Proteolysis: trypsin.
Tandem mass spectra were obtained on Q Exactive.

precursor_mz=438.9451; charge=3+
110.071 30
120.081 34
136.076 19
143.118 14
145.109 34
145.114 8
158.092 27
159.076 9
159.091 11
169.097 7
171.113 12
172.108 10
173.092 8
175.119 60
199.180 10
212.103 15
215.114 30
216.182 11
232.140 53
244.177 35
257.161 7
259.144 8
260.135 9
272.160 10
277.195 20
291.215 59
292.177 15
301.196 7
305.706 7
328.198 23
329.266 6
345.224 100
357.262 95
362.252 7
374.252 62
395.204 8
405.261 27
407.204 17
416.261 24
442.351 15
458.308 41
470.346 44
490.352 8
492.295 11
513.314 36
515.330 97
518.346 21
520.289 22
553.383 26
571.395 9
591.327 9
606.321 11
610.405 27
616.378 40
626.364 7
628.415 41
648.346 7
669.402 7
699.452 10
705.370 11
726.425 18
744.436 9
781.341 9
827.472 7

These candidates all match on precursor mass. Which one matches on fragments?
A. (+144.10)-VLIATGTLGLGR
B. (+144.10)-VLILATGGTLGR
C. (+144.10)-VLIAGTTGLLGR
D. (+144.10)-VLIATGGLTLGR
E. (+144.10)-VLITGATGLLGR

(+144.10)-VLITGATGLLGR (E).

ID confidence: 99%
Peak identities:
y(1) 175.119
y(2) 232.140
y(3) 345.224
y(4) 458.308
y(5) 515.330
y(6) 616.378
y(8) 744.436
b(1) 244.177
b(2) 357.262
b(3) 470.346
b(4) 571.395
b(5) 628.415
b(6) 699.452
y(1)-NH3 158.092
y(2)-NH3 215.114
y(3)-NH3 328.198
y(7)-H2O 669.402
y(8)-H2O 726.425
y(9)-H2O 827.472
b(4)-H2O 553.383
b(5)-H2O 610.405
a(1) 216.182
a(2) 329.266
a(3) 442.351
int. GL-CO 143.118
int. TG 159.076
int. GL 171.113
int. AT 173.092
int. ITG 272.160
whole tag 145.109